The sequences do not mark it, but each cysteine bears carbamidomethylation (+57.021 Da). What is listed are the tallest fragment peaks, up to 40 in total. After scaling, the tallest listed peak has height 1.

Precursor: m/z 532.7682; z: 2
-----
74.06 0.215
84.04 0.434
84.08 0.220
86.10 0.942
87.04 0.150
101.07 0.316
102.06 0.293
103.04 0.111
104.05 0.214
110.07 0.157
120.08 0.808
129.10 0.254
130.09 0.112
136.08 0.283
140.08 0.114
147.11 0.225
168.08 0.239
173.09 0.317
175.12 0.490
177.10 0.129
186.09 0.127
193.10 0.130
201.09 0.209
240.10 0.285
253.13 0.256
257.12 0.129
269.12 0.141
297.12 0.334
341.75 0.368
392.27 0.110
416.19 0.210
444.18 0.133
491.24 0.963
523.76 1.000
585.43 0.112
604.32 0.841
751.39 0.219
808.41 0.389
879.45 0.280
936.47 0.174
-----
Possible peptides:
* QGAGFLGCVR	0.99
Calculated mass: 1063.5233 Da; Precursor mass error: -1.4 ppm; Intensity explained: 65%; Cleavages seen: 7 of 9; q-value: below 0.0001; Order taken from the database: G7-V9
Assigned peaks: 175.12 y1, 491.24 y4, 604.32 y5, 751.39 y6, 808.41 y7, 879.45 y8, 936.47 y9, 186.09 b2, 257.12 b3, 168.08 b2-H2O, 240.10 b3-NH3, 297.12 b4-NH3, 444.18 b5-NH3, 101.07 a1, 523.76 parent-H2O++, 84.04 Q-NH3 immonium, 86.10 L/I immonium, 120.08 F immonium

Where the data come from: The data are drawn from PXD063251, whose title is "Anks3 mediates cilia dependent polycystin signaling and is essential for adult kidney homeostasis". Source organism: Mus musculus. Experimental condition: strain: Pkd1 flox/flox; Pax8rtTA; TetOCre; material: primary kidney cell culture; extract: anti-Anks3 immunoprecipitate, 75 kDa gel band. The peptides come from proteins digested with trypsin. Data were collected on Q Exactive Plus.